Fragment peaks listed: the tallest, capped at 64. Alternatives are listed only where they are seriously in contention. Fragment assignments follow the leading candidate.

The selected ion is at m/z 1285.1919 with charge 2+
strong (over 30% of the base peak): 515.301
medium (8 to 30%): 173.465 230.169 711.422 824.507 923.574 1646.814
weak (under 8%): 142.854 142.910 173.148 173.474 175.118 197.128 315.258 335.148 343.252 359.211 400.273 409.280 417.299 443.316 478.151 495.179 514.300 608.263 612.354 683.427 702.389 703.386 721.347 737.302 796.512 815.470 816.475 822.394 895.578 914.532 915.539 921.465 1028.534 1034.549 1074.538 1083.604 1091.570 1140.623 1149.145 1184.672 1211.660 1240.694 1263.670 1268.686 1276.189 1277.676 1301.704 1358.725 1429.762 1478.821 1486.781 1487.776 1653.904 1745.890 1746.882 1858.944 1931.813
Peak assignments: y1 +R at 175.118 | y2 +C(+57.02) at 335.148 | y3 +C(+57.02) at 495.179 | y4 +L at 608.263 | y5 +L at 721.347 | y6 +T at 822.394 | y7 +V at 921.465 | y8 +L at 1034.549 | y9 +G at 1091.570 | y11 +PI at 1301.704 | y12 +G at 1358.725 | y13 +A at 1429.762 | y14 +G at 1486.781 | y15 +C(+57.02) at 1646.814 | y16 +V at 1745.890 | b1 +(+229.16)-L at 343.252 | b2 +G at 400.273 | b3 +D at 515.301 | b4 +P at 612.354 | b5 +V at 711.422 | b6 +L at 824.507 | b7 +V at 923.574 | b8 +C(+57.02) at 1083.604 | b9 +G at 1140.623 | b10 +A at 1211.660 | b11 +G at 1268.686 | b13 +PI at 1478.821 | y3-NH3 at 478.151 | y9-NH3 at 1074.538 | a1 at 315.258 | a5 at 683.427 | a6 at 796.512 | a7 at 895.578 | a11 at 1240.694 | precursor-H2O++ at 1276.189 | int PV at 197.128 | int PVLV at 409.280 | tag ion at 230.169 | y14 M+1 at 1487.776 | y16 M+1 at 1746.882
Sequence: (+229.16)-LGDPVLVC(+57.02)GAGPIGLVTLLC(+57.02)C(+57.02)R
How sure: confident, 99%
Alternatives: none
PTMs: a TMT 6/10/11-plex tag on the N-terminus, carbamidomethylation on C8, carbamidomethylation on C20 and carbamidomethylation on C21
Molecular formula: C109[13C]4H194N29[15N]O31S3
Mass error: -3.9 ppm
Bonds covered: 20 of 21
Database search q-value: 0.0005
Protein match: L-arabinitol 4-dehydrogenase (CTHT_0058340, G0SCT3)
Neutral mass: 2568.369 Da

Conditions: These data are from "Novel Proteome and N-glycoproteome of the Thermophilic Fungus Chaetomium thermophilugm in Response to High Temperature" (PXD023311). Taxonomy: Thermochaetoides thermophila. Experimental condition: strain: CGMCC 3.17990; material: mycelium; medium: CCM medium; time: 3 days growth; temperature: 30, 50 and 55 °C mixed in one TMT set; fraction: 16. Protein digestion was performed with trypsin. Measured on Q Exactive Plus (HCD).